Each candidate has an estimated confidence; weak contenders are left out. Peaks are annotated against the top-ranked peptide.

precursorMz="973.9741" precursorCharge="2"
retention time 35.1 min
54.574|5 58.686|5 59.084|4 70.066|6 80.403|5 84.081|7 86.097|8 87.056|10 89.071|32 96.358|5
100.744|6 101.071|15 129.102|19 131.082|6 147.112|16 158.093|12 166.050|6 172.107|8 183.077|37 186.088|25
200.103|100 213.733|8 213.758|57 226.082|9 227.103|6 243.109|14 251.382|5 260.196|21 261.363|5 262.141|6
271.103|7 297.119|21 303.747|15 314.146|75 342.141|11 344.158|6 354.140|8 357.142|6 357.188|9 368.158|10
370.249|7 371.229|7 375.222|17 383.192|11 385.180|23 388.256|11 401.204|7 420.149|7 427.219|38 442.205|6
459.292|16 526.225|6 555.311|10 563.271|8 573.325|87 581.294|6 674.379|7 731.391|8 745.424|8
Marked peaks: 147.112: y1 +K, 260.196: y2 +L, 388.256: y3 +Q, 459.292: y4 +A, 745.424: y7 +TAN, 200.103: b2 +AQ, 314.146: b3 +N, 385.180: b4 +A, 442.205: b5 +G, 129.102: y1-H2O, 371.229: y3-NH3, 183.077: b2-NH3, 297.119: b3-NH3, 368.158: b4-NH3, 526.225: b6-NH3, 172.107: a2, 357.188: a4, 158.093: int NA-CO, 186.088: int NA, 243.109: int QN, 344.158: int NAGT, 84.081: immonium K-NH3, 86.097: immonium L/I, 87.056: immonium N, 101.071: immonium Q
Leading candidate: AQNAGTDTLNTDTANAQLK (99%)
PTMs: none; Theoretical neutral mass: 1945.9341 Da; Precursor error: -0.2 ppm; Bonds covered: 9 of 18; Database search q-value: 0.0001; Protein match: Exopolysaccharide export protein/domain GumC/Wzc1 (GumC) (R53137_KAKDMLNK_00104, A0ABN9YNG7); Taxon: Fructobacillus tropaeoli; Measured neutral mass: 1945.934 Da; Order not fixed by the main ion series: A1-Q2, T6-D12, T13-N15

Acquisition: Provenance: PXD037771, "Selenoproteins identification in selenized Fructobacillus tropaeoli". Material from Fructobacillus tropaeoli was analysed. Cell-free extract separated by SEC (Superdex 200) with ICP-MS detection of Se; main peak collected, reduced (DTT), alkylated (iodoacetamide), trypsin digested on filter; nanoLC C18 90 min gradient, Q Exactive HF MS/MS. Conditions of this sample: strain: CRL 2034; material: cell-free extract; medium: MRSf; time: 24 h growth; extract: size-exclusion chromatography selenium peak fraction, trypsin digest. The enzyme used for digestion was trypsin. Instrument: Q Exactive HF; fragmentation: HCD.